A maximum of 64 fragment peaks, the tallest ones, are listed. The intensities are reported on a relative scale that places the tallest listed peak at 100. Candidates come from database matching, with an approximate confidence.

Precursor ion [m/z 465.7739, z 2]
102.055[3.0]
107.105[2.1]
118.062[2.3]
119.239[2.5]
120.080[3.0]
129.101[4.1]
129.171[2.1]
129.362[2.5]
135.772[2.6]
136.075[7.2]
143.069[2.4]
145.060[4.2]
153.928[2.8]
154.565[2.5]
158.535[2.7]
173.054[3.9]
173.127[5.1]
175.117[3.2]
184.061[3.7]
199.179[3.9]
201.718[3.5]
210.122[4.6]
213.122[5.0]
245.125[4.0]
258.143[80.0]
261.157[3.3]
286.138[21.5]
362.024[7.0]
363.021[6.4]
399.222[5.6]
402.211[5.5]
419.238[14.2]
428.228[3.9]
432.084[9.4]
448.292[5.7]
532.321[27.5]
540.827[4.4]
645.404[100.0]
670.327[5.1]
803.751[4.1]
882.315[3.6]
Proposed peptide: (cam)-DIILPFR
Reliability: 0.80
Not ruled out: D(cam)IILPFR (prob. 0.10)
Positional isomers that this scan does not fully resolve.
From protein: AP-2 complex subunit mu (AP2M1, Q96CW1)
Protein positions: 282-288
Species: Homo sapiens
Explained peaks under the best match:
- 175.117: y1
- 419.238: y3
- 532.321: y4
- 645.404: y5
- 173.054: b1
- 286.138: b2
- 399.222: b3
- 402.211: y3-17
- 145.060: a1
- 258.143: a2
- 245.125: int PF
- 120.080: immonium F

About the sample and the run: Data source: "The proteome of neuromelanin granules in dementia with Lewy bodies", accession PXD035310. Source organism: Homo sapiens. The proteins underwent trypsin digestion. Spectra were recorded on Orbitrap Fusion Lumos using HCD fragmentation.